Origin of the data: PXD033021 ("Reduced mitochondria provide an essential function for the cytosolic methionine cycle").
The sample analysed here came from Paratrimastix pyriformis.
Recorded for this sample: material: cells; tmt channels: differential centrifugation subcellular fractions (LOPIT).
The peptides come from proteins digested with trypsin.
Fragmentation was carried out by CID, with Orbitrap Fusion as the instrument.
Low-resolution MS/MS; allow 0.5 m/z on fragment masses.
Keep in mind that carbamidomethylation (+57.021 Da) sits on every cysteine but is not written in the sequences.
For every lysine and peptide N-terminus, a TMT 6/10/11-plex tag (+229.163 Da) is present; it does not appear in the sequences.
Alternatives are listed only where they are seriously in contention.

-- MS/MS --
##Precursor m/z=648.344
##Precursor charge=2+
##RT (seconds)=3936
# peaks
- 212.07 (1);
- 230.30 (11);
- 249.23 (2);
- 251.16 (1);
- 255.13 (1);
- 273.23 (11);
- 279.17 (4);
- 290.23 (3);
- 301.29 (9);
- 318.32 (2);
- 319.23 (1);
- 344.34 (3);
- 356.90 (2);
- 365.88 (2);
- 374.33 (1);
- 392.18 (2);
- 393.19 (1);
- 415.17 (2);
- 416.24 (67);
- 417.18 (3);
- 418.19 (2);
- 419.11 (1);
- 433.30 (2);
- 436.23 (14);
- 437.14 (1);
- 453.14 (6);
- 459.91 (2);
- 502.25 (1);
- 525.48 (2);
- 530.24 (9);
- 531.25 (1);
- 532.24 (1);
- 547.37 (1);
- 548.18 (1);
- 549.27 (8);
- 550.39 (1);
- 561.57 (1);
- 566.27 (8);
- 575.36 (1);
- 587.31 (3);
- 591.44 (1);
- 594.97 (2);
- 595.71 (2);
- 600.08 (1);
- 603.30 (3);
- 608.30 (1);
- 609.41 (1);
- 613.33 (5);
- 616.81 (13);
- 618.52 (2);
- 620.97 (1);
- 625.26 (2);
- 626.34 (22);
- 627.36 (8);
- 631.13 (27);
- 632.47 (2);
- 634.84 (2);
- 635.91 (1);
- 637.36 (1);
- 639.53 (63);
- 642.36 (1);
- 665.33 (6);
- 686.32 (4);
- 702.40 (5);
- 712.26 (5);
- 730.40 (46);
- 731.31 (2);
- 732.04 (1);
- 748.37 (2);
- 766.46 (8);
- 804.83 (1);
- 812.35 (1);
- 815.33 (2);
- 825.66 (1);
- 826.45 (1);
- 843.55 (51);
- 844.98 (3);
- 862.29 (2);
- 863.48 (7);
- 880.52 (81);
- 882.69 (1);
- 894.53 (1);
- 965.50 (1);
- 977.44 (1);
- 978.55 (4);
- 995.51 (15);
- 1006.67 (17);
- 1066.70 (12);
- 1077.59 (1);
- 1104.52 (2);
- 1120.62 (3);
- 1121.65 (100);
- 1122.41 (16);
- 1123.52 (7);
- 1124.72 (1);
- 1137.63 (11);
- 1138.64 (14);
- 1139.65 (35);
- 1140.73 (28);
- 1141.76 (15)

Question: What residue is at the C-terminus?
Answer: It is arginine (R).

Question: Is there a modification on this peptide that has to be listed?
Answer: Negative.

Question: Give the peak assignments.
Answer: 290.23 = y2+ +DR, 453.14 = y3+ +Y, 566.27 = y4+ +L, 665.33 = y5+ +V, 766.46 = y6+ +T, 880.52 = y7+ +N, 995.51 = y8+ +D, 301.29 = b1+ +A, 416.24 = b2+ +D, 530.24 = b3+ +N, 730.40 = b5+ +TV, 843.55 = b6+ +L, 1006.67 = b7+ +Y, 1121.65 = b8+ +D, 436.23 = y3-NH3+, 549.27 = y4-NH3+, 863.48 = y7-NH3+, 613.33 = b4-H2O+, 273.23 = a1+, 603.30 = a4+, 702.40 = a5+, 639.53 = parent-H2O++, 417.18 = b2+ isotope, 437.14 = y3-NH3+ isotope, 531.25 = b3+ isotope, 550.39 = y4-NH3+ isotope, 731.31 = b5+ isotope

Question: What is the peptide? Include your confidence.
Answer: ADNTVLYDR
Estimated confidence: firm
Runners-up: none

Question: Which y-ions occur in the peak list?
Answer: y2, y3, y4, y5, y6, y7 and y8.

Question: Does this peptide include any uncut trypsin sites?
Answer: It has none.

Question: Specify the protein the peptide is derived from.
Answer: Adenylate kinase isoenzyme 6 homolog (PAPYR_4029, A0ABQ8UL72), residues 98 to 106.